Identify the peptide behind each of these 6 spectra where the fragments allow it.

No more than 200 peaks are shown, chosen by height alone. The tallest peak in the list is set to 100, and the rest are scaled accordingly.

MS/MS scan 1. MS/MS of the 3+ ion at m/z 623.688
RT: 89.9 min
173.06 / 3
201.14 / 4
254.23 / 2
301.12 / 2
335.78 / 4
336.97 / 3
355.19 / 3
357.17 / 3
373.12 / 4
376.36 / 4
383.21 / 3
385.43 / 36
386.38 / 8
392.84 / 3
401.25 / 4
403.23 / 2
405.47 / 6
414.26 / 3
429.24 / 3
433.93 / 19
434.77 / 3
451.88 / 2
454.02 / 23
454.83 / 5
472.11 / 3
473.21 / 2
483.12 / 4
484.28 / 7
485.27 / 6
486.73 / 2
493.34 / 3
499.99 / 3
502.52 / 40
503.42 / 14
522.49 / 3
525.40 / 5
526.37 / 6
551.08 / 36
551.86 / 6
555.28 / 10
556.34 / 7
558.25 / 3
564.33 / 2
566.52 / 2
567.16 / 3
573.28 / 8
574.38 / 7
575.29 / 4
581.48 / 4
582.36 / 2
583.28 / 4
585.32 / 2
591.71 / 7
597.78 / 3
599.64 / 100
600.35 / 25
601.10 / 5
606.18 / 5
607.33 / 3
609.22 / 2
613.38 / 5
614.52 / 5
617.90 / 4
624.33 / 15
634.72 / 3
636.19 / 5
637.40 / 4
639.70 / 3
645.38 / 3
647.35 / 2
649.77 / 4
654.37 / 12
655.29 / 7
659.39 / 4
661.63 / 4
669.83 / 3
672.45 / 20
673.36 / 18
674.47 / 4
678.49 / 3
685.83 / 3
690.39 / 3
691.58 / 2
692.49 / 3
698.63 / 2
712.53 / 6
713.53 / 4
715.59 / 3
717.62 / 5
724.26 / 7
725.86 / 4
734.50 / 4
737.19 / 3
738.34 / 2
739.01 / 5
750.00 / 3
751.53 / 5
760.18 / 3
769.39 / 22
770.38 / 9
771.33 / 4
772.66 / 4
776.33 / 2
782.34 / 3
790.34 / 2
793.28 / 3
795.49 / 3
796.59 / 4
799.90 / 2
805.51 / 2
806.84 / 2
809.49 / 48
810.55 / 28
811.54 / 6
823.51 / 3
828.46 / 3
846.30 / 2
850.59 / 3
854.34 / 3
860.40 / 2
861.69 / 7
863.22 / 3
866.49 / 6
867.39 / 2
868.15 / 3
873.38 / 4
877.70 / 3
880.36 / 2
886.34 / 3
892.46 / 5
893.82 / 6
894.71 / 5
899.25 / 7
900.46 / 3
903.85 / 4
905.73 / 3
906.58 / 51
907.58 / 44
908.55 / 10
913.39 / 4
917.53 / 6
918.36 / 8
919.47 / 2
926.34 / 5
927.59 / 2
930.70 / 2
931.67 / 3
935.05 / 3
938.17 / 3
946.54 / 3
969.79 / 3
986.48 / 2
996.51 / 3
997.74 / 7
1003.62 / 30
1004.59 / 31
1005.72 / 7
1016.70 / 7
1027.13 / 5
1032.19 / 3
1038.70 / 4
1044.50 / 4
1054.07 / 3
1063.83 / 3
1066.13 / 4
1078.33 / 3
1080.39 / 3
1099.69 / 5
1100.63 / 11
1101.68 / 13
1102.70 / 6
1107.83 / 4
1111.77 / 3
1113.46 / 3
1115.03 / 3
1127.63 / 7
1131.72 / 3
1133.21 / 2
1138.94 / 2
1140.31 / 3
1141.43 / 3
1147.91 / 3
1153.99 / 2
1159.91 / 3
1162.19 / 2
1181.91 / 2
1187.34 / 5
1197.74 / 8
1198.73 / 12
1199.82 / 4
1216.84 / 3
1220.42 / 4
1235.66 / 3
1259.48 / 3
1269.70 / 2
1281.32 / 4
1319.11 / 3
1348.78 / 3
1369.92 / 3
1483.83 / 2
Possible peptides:
* VTATEVAPPPPPVEVPIR (confidence 99%)
Explained intensity: 40%
Cleavages seen: 9 of 17
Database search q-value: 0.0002
Species: Homo sapiens
Ions assigned: 385.43 = y3, 613.38 = y5, 712.53 = y6, 809.49 = y7, 906.58 = y8, 454.02 = y8(2+), 1003.62 = y9, 502.52 = y9(2+), 1100.63 = y10, 551.08 = y10(2+), 1197.74 = y11, 599.64 = y11(2+), 201.14 = b2, 672.45 = b7, 769.39 = b8, 866.49 = b9, 433.93 = b9(2+), 654.37 = b7-H2O, 386.38 = y3 isotope, 655.29 = b7-H2O isotope, 713.53 = y6 isotope, 770.38 = b8 isotope, 810.55 = y7 isotope, 867.39 = b9 isotope

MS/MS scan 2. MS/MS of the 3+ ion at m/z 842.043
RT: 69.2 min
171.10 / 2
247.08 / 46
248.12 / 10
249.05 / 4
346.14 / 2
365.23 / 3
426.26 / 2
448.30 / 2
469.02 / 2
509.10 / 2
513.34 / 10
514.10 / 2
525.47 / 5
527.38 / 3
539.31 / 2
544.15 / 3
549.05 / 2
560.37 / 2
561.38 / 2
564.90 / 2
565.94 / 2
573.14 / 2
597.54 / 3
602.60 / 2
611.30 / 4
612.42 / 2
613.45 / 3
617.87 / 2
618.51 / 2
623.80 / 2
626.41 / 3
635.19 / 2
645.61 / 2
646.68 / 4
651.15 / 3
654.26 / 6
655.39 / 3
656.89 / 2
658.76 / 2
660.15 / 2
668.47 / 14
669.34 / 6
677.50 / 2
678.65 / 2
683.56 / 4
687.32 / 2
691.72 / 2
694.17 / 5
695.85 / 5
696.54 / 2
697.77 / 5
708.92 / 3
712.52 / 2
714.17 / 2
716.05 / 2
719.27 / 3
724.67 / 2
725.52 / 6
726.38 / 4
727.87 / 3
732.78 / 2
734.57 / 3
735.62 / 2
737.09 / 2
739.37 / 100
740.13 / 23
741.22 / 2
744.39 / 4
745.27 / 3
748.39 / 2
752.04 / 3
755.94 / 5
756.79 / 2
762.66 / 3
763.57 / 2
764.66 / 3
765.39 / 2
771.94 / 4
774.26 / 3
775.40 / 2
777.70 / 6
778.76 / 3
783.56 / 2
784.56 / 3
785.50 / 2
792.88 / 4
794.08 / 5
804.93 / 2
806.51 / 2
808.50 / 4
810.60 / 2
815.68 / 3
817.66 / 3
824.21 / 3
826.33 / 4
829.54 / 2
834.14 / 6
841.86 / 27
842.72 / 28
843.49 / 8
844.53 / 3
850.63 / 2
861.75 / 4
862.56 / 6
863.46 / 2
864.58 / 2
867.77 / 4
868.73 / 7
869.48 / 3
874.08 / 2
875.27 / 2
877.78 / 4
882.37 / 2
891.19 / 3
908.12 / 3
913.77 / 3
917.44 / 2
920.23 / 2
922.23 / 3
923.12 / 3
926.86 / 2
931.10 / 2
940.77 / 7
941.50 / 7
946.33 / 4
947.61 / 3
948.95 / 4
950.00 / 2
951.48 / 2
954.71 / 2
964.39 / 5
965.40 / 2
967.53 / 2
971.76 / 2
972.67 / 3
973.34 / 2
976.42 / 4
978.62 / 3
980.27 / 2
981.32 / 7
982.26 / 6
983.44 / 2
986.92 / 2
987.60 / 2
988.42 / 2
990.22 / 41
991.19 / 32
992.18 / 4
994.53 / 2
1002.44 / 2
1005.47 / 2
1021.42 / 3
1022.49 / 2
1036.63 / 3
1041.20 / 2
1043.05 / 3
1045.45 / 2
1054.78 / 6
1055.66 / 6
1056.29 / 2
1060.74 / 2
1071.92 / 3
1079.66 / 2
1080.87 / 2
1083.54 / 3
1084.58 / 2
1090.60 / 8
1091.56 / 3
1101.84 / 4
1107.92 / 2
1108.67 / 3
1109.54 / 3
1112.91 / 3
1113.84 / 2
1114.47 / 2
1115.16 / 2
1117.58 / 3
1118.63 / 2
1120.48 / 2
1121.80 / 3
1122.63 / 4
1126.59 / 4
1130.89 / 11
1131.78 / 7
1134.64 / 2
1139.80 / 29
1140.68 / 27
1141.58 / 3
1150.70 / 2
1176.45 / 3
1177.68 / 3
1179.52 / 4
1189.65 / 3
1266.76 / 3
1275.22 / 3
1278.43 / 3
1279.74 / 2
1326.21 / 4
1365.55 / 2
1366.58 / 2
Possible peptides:
* VAEPGAEATSSTGEESGSEHPPAVPM (confidence 99%)
Explained intensity: 12%
Cleavages seen: 10 of 25
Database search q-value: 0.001
Species: Homo sapiens
Ions assigned: 247.08 = y2, 346.14 = y3, 611.30 = y6, 748.39 = y7, 964.39 = y9, 1021.42 = y10, 1366.58 = y13, 171.10 = b2, 654.26 = b7, 826.33 = b9, 1139.80 = b24(2+), 965.40 = y9 isotope, 1022.49 = y10 isotope

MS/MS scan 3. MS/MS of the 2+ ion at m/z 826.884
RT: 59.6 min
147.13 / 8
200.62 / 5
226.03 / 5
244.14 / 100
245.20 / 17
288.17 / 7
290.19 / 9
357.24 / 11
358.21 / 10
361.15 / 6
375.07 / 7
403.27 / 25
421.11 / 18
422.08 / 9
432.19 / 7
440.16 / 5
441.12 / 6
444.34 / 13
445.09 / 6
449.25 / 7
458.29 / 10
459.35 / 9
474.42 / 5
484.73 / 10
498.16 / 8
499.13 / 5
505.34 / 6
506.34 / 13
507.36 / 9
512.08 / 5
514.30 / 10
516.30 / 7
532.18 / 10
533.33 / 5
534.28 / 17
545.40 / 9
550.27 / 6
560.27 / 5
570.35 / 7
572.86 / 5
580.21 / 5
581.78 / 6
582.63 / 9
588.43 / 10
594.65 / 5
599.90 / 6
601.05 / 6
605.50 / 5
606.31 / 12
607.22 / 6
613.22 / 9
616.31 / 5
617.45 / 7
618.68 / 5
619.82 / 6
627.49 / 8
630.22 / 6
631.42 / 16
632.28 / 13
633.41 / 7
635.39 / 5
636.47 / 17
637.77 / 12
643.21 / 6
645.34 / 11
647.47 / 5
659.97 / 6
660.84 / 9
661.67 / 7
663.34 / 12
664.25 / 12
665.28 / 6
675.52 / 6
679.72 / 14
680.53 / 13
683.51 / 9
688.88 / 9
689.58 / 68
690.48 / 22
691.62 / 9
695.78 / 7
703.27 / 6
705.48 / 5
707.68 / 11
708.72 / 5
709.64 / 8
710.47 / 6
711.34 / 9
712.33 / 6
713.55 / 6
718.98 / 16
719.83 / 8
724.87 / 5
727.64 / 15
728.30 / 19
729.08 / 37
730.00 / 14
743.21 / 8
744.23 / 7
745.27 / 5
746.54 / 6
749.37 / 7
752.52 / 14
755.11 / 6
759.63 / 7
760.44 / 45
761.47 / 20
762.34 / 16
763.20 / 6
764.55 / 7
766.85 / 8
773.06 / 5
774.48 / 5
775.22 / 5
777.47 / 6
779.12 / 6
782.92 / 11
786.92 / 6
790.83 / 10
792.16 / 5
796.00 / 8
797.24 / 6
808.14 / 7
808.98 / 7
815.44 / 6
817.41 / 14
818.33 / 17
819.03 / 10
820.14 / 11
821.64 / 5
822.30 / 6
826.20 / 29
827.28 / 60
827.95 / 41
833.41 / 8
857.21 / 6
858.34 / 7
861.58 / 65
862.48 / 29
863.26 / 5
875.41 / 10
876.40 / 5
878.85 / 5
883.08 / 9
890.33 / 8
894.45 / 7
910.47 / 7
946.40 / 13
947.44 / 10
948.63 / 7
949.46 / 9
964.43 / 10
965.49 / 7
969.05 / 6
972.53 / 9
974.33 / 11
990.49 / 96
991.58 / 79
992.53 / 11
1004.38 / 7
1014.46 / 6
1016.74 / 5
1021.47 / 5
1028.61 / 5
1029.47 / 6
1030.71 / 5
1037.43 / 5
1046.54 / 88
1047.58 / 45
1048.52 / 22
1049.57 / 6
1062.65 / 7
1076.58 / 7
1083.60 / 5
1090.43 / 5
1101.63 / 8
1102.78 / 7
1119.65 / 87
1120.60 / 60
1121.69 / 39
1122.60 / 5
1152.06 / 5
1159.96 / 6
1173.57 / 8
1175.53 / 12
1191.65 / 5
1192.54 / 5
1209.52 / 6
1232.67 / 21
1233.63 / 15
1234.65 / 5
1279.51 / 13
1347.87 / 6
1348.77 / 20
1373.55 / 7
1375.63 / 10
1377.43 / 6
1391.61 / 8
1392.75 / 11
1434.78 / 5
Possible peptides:
* MSSDLEETAGSTSIPK (confidence 99%)
Explained intensity: 35%
Cleavages seen: 13 of 15
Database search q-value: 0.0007
Species: Homo sapiens
Ions assigned: 147.13 = y1, 244.14 = y2, 357.24 = y3, 444.34 = y4, 545.40 = y5, 689.58 = y7, 760.44 = y8, 861.58 = y9, 990.49 = y10, 1119.65 = y11, 1232.67 = y12, 1434.78 = y14, 421.11 = b4, 534.28 = b5, 663.34 = b6, 964.43 = b9, 1021.47 = b10, 1209.52 = b12, 972.53 = y10-H2O, 288.17 = b3-H2O, 403.27 = b4-H2O, 516.30 = b5-H2O, 645.34 = b6-H2O, 875.41 = b8-H2O, 946.40 = b9-H2O, 1090.43 = b11-H2O, 1391.61 = b14-H2O, 506.34 = a5, 635.39 = a6, 690.48 = y7 isotope, 761.47 = y8 isotope, 862.48 = y9 isotope, 876.40 = b8-H2O isotope, 947.44 = b9-H2O isotope, 965.49 = b9 isotope, 1120.60 = y11 isotope, 1233.63 = y12 isotope

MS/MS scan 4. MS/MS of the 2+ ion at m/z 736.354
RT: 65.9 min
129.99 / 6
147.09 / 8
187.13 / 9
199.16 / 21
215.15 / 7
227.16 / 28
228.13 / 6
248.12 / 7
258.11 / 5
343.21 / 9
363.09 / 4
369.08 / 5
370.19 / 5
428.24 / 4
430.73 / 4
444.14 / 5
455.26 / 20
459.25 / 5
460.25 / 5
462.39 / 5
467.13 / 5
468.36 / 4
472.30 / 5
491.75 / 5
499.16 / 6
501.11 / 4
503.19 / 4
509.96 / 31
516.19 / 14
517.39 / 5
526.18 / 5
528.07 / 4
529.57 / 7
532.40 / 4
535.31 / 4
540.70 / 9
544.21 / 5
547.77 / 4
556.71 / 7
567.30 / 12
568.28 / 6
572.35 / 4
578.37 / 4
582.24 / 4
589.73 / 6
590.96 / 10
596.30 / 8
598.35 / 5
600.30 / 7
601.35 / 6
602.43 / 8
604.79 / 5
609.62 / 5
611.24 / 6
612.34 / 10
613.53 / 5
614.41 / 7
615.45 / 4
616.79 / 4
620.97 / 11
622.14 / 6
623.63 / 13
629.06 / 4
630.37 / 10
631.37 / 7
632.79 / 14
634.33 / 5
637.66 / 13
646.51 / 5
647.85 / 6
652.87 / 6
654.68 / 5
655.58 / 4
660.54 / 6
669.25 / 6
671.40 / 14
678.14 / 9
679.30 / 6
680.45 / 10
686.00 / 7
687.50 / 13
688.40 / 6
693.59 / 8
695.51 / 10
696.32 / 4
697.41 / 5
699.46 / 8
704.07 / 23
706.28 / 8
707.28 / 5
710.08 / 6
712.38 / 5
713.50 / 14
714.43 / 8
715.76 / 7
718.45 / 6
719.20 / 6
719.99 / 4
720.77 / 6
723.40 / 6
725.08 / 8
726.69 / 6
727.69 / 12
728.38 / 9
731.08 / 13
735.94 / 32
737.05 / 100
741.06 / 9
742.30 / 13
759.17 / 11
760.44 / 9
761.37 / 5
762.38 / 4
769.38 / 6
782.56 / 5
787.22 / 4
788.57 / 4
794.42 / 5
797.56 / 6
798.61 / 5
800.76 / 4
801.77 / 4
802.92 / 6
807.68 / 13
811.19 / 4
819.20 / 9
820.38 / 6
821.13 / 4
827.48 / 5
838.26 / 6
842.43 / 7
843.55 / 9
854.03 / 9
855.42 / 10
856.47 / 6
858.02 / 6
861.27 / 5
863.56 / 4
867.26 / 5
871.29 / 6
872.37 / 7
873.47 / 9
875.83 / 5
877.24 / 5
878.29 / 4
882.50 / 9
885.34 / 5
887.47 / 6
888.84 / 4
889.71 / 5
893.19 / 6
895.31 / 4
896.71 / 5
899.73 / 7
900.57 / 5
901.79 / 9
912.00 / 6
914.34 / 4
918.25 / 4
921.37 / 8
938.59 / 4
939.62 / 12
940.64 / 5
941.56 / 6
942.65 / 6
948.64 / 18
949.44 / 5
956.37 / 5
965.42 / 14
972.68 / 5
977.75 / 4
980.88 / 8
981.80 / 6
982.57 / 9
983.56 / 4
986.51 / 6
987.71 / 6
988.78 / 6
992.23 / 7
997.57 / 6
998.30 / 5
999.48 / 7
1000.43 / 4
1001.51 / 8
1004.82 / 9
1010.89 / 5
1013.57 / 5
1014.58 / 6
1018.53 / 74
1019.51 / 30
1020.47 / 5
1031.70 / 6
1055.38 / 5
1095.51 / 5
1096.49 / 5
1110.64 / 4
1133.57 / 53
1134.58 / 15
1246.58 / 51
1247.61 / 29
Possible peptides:
* TLQEQLENGPNTQ (confidence 99%)
Explained intensity: 10%
Cleavages seen: 11 of 12
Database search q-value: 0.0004
Species: Homo sapiens
Ions assigned: 147.09 = y1, 248.12 = y2, 459.25 = y4, 516.19 = y5, 630.37 = y6, 759.17 = y7, 872.37 = y8, 215.15 = b2, 343.21 = b3, 472.30 = b4, 600.30 = b5, 713.50 = b6, 842.43 = b7, 956.37 = b8, 1013.57 = b9, 1110.64 = b10, 455.26 = b4-NH3, 582.24 = b5-H2O, 187.13 = a2, 572.35 = a5, 714.43 = b6 isotope

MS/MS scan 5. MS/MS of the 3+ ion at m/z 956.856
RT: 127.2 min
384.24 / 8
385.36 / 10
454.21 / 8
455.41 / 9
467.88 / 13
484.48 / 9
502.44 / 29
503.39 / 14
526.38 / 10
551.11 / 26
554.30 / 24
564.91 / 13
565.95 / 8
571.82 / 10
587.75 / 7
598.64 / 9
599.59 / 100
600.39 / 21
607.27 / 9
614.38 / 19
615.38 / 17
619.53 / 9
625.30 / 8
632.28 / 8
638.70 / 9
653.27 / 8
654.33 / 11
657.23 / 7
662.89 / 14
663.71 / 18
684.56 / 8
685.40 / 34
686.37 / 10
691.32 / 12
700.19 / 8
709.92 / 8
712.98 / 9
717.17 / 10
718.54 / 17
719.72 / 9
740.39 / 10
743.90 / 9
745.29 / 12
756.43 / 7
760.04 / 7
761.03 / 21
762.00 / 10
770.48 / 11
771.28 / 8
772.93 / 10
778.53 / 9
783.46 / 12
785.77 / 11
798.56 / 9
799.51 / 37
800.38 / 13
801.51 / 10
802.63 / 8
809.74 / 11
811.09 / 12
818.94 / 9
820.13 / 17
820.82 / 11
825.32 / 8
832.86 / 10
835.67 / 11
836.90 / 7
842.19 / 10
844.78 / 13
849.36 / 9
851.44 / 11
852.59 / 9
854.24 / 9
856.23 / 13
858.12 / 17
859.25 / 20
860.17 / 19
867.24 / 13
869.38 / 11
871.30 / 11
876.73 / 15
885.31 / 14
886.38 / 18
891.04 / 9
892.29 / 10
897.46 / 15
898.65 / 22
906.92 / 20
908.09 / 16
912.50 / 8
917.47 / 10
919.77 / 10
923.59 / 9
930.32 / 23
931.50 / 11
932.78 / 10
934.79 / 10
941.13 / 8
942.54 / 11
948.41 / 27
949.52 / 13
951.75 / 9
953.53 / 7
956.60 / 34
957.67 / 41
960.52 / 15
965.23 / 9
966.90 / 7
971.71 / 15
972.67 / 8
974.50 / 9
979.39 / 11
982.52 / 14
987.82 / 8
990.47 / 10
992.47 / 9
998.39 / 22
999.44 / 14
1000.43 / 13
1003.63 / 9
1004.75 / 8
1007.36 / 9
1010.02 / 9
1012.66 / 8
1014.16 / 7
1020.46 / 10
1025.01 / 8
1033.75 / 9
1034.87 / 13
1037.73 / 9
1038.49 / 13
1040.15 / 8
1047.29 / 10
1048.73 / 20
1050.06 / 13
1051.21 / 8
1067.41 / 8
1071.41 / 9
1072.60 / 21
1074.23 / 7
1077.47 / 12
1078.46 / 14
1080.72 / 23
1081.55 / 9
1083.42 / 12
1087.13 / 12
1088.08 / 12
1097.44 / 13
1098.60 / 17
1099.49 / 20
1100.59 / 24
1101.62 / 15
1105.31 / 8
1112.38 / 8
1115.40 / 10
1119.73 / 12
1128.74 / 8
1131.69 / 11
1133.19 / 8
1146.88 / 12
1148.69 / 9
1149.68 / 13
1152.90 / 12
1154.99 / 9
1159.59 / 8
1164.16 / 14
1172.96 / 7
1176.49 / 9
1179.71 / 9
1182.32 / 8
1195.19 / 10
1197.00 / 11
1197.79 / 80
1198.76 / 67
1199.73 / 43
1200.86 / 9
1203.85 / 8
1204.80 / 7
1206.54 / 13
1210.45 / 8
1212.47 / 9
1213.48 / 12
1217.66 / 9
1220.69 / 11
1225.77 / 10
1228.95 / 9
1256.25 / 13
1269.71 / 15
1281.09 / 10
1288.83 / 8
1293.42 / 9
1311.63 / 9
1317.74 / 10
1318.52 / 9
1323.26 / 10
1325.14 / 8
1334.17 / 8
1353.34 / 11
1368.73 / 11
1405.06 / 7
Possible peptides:
* AAAAVAVVESMVTATEVAPPPPPVEVPIR (confidence 90%)
Explained intensity: 16%
Cleavages seen: 12 of 28
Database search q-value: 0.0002
Species: Homo sapiens
Ions assigned: 385.36 = y3, 1003.63 = y9, 1100.59 = y10, 1197.79 = y11, 599.59 = y11(2+), 684.56 = y13(2+), 799.51 = y15(2+), 384.24 = b5, 554.30 = b7, 653.27 = b8, 869.38 = b10, 1099.49 = b12, 1128.74 = b24(2+), 1101.62 = y10 isotope, 1198.76 = y11 isotope

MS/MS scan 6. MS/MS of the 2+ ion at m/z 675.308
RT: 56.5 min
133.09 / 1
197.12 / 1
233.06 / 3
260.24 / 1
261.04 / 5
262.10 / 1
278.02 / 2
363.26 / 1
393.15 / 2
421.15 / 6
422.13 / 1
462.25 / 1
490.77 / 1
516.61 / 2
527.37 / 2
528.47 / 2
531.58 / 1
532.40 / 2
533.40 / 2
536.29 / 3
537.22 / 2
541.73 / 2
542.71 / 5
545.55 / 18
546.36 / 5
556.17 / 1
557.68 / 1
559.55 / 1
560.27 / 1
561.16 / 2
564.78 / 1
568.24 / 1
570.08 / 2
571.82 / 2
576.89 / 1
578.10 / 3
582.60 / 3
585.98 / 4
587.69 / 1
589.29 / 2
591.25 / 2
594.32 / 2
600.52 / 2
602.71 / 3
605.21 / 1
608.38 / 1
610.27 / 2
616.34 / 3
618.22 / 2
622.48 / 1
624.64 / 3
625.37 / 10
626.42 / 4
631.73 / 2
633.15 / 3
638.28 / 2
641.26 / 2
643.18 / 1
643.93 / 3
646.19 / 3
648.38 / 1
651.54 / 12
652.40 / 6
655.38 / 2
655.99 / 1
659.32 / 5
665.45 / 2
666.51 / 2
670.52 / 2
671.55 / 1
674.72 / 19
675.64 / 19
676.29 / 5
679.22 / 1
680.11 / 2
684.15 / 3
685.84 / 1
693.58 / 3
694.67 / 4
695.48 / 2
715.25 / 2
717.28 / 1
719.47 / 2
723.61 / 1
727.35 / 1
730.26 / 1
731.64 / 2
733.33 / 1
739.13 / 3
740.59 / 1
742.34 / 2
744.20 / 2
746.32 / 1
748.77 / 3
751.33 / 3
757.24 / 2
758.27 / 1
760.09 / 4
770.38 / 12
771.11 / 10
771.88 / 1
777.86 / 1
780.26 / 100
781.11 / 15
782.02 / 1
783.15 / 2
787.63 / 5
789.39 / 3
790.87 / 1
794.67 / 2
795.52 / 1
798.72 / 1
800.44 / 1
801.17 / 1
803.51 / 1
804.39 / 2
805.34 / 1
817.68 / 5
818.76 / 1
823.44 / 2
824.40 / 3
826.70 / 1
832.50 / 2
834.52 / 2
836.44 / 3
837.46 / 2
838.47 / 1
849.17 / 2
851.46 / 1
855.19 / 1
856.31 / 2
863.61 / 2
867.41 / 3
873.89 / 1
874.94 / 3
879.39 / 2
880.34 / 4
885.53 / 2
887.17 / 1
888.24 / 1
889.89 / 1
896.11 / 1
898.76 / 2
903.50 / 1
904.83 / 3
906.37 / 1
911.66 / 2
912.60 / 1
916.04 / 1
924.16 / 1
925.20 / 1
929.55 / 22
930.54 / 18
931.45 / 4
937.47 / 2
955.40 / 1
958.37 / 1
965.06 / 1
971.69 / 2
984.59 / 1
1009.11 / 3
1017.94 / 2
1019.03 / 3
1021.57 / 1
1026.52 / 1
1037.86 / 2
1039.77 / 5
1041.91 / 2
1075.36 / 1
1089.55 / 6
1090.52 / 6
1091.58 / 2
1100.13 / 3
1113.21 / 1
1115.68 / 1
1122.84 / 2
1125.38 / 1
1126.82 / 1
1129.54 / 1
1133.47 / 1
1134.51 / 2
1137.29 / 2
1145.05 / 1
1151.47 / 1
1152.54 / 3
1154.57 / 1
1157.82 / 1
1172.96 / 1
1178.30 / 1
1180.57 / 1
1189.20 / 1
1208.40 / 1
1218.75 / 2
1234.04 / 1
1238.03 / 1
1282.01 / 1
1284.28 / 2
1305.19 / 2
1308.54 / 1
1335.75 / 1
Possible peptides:
* MEC[+57.0215]PDALAVESK (confidence 70%)
Ions assigned: 533.40 = y5, 832.50 = y8, 929.55 = y9, 1089.55 = y10, 545.55 = y10(2+), 261.04 = b2, 421.15 = b3, 633.15 = b5, 233.06 = a2, 393.15 = a3, 789.39 = a7, 422.13 = b3 isotope

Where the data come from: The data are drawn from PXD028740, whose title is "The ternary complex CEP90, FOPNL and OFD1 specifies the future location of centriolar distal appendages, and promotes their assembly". The sample is from Homo sapiens. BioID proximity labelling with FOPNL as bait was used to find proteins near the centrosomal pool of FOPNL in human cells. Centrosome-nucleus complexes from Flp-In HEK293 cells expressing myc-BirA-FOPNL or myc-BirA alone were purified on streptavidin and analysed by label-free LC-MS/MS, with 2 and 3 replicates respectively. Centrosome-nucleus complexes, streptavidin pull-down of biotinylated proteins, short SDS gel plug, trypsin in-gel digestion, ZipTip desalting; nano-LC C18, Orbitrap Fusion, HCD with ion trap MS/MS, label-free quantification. The sample: strain: HEK293 Flp-In T-REx; material: centrosome-nucleus complexes; extract: streptavidin pull-down (BioID). Peptides were generated by digestion with trypsin. Mass spectrometer Orbitrap Fusion, fragmentation CID. Fragment m/z values are accurate only to about 0.5.